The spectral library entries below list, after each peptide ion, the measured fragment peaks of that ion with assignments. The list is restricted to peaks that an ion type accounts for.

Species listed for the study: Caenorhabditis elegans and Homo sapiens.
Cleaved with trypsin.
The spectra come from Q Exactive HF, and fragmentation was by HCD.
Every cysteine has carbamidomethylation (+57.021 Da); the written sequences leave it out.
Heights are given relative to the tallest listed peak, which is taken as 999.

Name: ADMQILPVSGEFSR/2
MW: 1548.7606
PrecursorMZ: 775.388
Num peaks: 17
120.081 237 Imm-F
169.134 48 int PV-28
175.119 154 y1
197.128 44 int PV
242.149 51 int QI
260.105 303 int MQ
262.147 47 y2
318.111 66 b3
373.188 68 int MQI
375.130 75 int DMQ
446.169 185 b4
559.252 120 b5
682.318 71 y6
860.421 91 y8-18
878.435 999 y8
991.520 437 y9
1104.605 132 y10
Reliability: 99%

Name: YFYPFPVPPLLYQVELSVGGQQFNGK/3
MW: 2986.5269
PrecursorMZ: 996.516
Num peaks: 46
211.144 63 int PL
217.133 254 int PF-28
229.117 128 int VE
243.108 57 int GGQ
245.128 390 int PF
257.126 70 int QQ
261.121 102 int YP
283.143 605 a2
292.127 256 int YQ
301.149 62 y3-17
308.196 133 int PPL
311.138 597 b2
318.176 469 y3
342.179 205 int PFP
408.188 120 int FYP
421.277 223 int PPLL
441.248 414 int PFPV
448.215 95 y4-17
465.244 261 y4
474.201 175 b3
518.235 71 int QQFN
571.258 70 b4
576.271 173 y5-17
584.339 156 int PPLLY
593.307 127 y5
704.339 74 y6-17
712.403 455 int PPLLYQ
718.316 70 b5
761.353 86 y7-17
778.384 399 y7
818.377 171 y8-17
835.403 999 y8
886.450 115 a7
914.439 403 b7
934.466 288 y9
940.511 326 y17^2+
1004.481 135 y10-17
1021.505 341 y10
1037.550 101 y19^2+
1038.047 193 y19^2+ isotope
1134.587 144 y11
1221.638 179 b10
1263.620 159 y12
1334.727 272 b11
1362.688 119 y13
1625.828 92 b13
Reliability: 99%

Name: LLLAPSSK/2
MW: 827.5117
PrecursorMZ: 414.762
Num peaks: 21
70.065 77 Imm-P
86.096 999 Imm-L/I
129.102 22 y1-18
130.086 14 y1-17
141.102 14 int AP-28
147.112 19 y1
157.133 38 int LA-28
169.096 24 int AP
185.091 17 int PS
185.128 12 int LA
199.180 316 a2
216.134 19 y2-18
227.175 103 b2
234.144 43 y2
254.114 16 int PSS-18
272.124 17 int PSS
321.176 22 y3
400.215 36 y4-18
418.228 196 y4
489.267 45 y5
602.347 40 y6
Reliability: 99%

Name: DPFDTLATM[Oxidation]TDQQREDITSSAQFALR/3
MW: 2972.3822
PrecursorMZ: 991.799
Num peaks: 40
213.086 565 b2
217.133 186 int PF-28
245.127 103 int PF
263.101 110 int FD
342.142 226 b3-18
346.139 87 int FDT-18
360.155 727 b3
364.149 125 int FDT
461.200 162 int PFDT
475.181 547 b4
548.237 71 a5
558.217 344 b5-18
576.225 485 b5
661.315 112 a6
671.310 333 b6-18
689.306 313 b6
760.345 179 b7
866.944 159 y15-17^2+
875.450 542 y15^2+
879.465 152 y8
980.508 247 y9
983.489 324 y17^2+
1056.995 241 y18^2+
1075.531 633 y19-64^2+
1093.601 382 y10
1107.523 528 y19^2+
1111.049 999 y20-64^2+
1134.022 163 y20-18^2+
1143.045 731 y20^2+
1167.585 470 y21-64^2+
1191.586 88 y11-17
1199.596 281 y21^2+
1200.096 473 y21^2+ isotope
1208.630 116 y11
1218.110 393 y22-64^2+
1250.099 402 y22^2+
1275.617 466 y23-64^2+
1298.605 123 y23-18^2+
1307.630 316 y23^2+
1337.661 96 y12
Reliability: 99%